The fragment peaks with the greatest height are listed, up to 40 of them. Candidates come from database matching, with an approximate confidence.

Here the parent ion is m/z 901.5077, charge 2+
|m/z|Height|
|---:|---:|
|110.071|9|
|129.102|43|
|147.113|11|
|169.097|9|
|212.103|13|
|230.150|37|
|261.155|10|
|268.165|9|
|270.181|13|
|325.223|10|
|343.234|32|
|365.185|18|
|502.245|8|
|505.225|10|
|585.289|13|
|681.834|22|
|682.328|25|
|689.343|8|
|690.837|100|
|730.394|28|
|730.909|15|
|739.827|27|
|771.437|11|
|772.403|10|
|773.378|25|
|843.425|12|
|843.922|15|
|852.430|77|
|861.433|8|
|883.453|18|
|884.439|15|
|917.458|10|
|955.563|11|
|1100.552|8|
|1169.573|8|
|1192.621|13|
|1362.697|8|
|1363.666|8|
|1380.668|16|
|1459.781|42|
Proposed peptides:
1) TKIPAVFKIDALN[Deamidated]ENK, 0.90
PTMs: deamidation on N13
Molecular formula: C82H136N20O25
Monoisotopic mass: 1800.9986 Da
Cleavages seen: 8 of 15
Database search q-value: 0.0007
Protein's organism: Bos taurus
Annotated peaks:
mz,ion
129.102,y1-H2O
1459.781,y13
230.150,b2
343.234,b3
730.394,y13^2
1192.621,y10
147.113,y1
771.437,b14^2
261.155,y2
505.225,y4
325.223,b3-H2O
917.458,y8
268.165,internal-PAV
689.343,y6

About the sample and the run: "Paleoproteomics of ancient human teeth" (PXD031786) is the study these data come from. The sample was sourced from Homo sapiens. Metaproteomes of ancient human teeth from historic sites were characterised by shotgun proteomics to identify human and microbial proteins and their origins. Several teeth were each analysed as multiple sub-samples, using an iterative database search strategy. Proteins briefly migrated on SDS-PAGE, excised as a single band, cysteines alkylated, trypsin digested; label-free shotgun LC-MS/MS on an Orbitrap Exploris 480. Recorded for this sample: material: ancient tooth. Peptides were produced with trypsin as the protease. Instrument | Orbitrap Exploris 480.